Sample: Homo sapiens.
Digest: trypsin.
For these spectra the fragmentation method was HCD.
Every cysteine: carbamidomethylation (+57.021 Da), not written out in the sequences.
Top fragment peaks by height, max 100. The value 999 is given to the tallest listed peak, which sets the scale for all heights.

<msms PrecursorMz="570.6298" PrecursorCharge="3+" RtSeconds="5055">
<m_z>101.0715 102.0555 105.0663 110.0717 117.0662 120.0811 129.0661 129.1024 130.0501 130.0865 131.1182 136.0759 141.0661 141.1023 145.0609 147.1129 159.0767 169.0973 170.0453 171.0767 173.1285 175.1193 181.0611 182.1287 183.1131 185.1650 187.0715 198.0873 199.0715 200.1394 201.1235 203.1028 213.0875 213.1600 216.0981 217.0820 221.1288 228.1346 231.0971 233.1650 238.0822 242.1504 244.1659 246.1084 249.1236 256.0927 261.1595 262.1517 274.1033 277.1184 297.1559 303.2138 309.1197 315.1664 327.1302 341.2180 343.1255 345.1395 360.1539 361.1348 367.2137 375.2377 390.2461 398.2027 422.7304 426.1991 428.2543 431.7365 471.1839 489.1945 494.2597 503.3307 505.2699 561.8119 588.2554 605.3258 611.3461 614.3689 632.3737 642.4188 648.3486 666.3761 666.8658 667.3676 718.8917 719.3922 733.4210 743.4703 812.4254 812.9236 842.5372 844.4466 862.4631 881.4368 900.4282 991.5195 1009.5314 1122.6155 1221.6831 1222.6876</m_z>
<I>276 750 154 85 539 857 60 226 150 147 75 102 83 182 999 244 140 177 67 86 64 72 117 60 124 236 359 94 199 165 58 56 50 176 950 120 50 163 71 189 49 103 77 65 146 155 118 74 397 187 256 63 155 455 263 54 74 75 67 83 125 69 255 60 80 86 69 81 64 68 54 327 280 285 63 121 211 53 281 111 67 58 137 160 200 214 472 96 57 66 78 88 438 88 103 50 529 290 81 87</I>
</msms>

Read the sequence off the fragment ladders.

Precursor m/z 570.6298 at 3+ works out to 1708.868 Da neutral mass.

y series, read from the C-terminus, beginning at water plus a proton (19.018):
y1 147.1129: +128.0951 = K
y2 303.2138: +156.1009 = R
y3 390.2461: +87.0323 = S
y4 503.3307: +113.0846 = L/I
y5 632.3737: +129.0430 = E
y6 733.4210: +101.0473 = T
y7 862.4631: +129.0421 = E
y8 1009.5314: +147.0683 = F
y9 1122.6155: +113.0841 = L/I
y10 1221.6831: +99.0676 = V
From the end of the y ladder to the whole peptide (MH+): 488.19 = a gap of unknown composition

Starting from a proton (1.007), the b series reads from the N-terminus:
b2 145.0609: +144.0536 = possibly G + S
b3 274.1033: +129.0424 = E
b4 361.1348: +87.0315 = S
b5 489.1945: +128.0597 = Q

That gives <gap 144.0536>ESQVLFETELSRK; these steps do not settle the rest. Each L may be isoleucine.

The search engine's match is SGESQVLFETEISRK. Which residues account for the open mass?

144.0536 = SG (calculated 144.053)
Calculated mass 1708.863 Da; observed 1708.868 Da.

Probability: 99%
Ion assignments:
145.0609 → b2
216.0981 → int. SQ
120.0811 → imm(F)
102.0555 → imm(E)
117.0662 → a2
1009.5314 → y8
733.4210 → y6
315.1664 → int. SQV
862.4631 → y7
274.1033 → b3
187.0715 → int. GE
503.3307 → y4
1122.6155 → y9
561.8119 → y9++
632.3737 → y5
505.2699 → y8++
101.0715 → imm(Q)
327.1302 → int. ESQ-H2O
297.1559 → int. SQV-H2O
390.2461 → y3
147.1129 → y1
185.1650 → int. VL-CO
129.1024 → y1-H2O
719.3922 → y12++ 13C
611.3461 → y10++
718.8917 → y12++
199.0715 → int. ES-H2O
233.1650 → int. LF-CO
277.1184 → int. FE
213.1600 → int. VL
200.1394 → int. QV-CO
228.1346 → int. QV
667.3676 → y11-NH3++ 13C
256.0927 → b3-H2O
130.0865 → y1-NH3
249.1236 → int. FE-CO
159.0767 → int. GE-CO
666.8658 → y11-NH3++
367.2137 → y6++
183.1131 → int. IS-H2O
217.0820 → int. ES
261.1595 → int. LF
198.0873 → int. SQ-H2O
844.4466 → y7-H2O
1222.6876 → y10 13C
361.1348 → b4
1221.6831 → y10
431.7365 → y7++
422.7304 → y7-H2O++
345.1395 → int. ESQ
343.1255 → b4-H2O
231.0971 → int. ET
489.1945 → b5
246.1084 → a3
173.1285 → int. IS-CO
471.1839 → b5-H2O
303.2138 → y2
201.1235 → int. IS
666.3761 → y11-H2O++
203.1028 → int. ET-CO
341.2180 → int. QVL
213.0875 → int. ET-H2O
991.5195 → y8-H2O